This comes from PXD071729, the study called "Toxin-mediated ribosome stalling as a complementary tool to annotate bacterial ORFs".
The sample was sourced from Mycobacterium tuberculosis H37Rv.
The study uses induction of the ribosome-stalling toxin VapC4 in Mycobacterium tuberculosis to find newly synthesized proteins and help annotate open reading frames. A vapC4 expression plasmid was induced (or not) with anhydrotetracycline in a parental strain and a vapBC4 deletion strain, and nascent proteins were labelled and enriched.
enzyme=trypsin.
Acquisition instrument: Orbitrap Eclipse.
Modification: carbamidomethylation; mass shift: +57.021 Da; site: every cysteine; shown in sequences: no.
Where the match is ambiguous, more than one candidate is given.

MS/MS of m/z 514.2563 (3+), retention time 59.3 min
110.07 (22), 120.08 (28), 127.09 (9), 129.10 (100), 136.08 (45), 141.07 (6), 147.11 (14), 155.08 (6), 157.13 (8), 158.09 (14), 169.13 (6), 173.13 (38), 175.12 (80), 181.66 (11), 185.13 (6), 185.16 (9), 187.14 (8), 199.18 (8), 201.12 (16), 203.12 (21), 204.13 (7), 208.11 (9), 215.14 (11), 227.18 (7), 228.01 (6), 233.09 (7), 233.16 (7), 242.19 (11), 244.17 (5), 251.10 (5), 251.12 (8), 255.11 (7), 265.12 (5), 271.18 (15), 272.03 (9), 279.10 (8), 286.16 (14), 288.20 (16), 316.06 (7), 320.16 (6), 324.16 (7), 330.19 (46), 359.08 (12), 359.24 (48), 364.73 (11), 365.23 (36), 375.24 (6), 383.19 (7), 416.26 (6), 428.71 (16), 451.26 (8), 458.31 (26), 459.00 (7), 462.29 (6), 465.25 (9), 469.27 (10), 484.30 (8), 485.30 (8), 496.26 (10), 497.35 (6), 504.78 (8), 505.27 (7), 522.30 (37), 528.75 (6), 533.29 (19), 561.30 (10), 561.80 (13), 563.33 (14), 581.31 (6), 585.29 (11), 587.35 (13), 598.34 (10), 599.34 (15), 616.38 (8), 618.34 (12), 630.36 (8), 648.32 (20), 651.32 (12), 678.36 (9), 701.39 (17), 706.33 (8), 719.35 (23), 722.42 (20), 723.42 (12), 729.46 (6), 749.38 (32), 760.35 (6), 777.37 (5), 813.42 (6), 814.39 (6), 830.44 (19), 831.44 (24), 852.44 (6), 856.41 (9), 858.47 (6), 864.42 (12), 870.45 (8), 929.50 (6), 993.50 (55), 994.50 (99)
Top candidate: GNTVLAEHADGGMLR
Confidence: 99%
Mods: none | Elemental formula: C63H105N21O22S | Monoisotopic mass: 1539.7464 Da | Bond coverage: 8 of 14 | From protein: Phosphoribosylformylglycinamidine synthase subunit PurL (purL, P9WHL7) | Protein positions: 459-473 | Observed mass: 1539.747 Da | Residues the ladder does not order: G1-V4, A6-E7, G11-M13
Annotated peaks:
m/z 110.07: imm. H
m/z 158.09: y1-NH3
m/z 175.12: y1
m/z 255.11: b3-H2O
m/z 271.18: y2-NH3
m/z 288.20: y2
m/z 428.71: y8²⁺
m/z 528.75: y10²⁺
m/z 533.29: y5
m/z 585.29: y11²⁺
m/z 648.32: y6
m/z 719.35: y7
m/z 856.41: y8